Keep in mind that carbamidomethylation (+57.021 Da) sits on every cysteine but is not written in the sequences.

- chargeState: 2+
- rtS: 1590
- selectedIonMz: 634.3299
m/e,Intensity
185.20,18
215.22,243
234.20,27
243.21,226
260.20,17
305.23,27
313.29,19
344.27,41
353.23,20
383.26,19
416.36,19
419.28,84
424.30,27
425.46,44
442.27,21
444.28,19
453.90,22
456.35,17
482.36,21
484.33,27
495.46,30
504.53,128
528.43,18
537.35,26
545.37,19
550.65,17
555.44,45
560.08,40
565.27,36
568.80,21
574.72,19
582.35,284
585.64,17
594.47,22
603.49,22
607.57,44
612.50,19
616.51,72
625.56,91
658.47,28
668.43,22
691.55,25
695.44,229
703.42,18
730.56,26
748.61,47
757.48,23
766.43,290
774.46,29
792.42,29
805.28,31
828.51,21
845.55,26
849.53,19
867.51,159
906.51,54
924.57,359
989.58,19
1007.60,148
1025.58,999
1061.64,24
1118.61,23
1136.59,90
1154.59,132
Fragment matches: 234.20 = y2 +SK; 305.23 = y3 +A; 419.28 = y4 +N; 582.35 = y5 +Y; 695.44 = y6 +I; 766.43 = y7 +A; 867.51 = y8 +T; 924.57 = y9 +G; 1025.58 = y10 +T; 1154.59 = y11 +E; 243.21 = b2 +LE; 344.27 = b3 +T; 565.27 = y5-NH3; 906.51 = y9-H2O; 1007.60 = y10-H2O; 504.53 = y10-H2O++; 1136.59 = y11-H2O; 383.26 = b4-H2O; 484.33 = b5-H2O; 555.44 = b6-H2O; 668.43 = b7-H2O; 215.22 = a2; 658.47 = a7; 625.56 = precursor-H2O++
Peptide candidates:
1. LETGTAIYNASK: 0.99
PTMs: none | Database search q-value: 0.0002 | Observed mass: 1266.645 Da | Order not shown by the fragments: S11-K12

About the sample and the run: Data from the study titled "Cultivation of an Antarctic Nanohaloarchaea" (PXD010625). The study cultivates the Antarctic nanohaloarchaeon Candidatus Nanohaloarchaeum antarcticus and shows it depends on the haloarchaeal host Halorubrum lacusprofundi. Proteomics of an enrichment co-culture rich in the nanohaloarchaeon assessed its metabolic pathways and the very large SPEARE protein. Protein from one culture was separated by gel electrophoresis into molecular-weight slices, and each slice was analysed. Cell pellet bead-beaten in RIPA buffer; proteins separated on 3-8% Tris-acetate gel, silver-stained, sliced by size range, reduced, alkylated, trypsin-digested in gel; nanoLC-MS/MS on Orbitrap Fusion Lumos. Experimental condition: run type: fraction series; organism: Candidatus Nanohaloarchaeum antarcticus with Halorubrum lacusprofundi (enrichment co-culture); material: cells (whole cell protein extract); extract: SDS-PAGE gel slice, in-gel trypsin digest; fraction: gel slice 95-175 kDa. The digesting enzyme was trypsin. Instrument used: Orbitrap Fusion Lumos. Expect fragment mass errors of up to 0.5 m/z.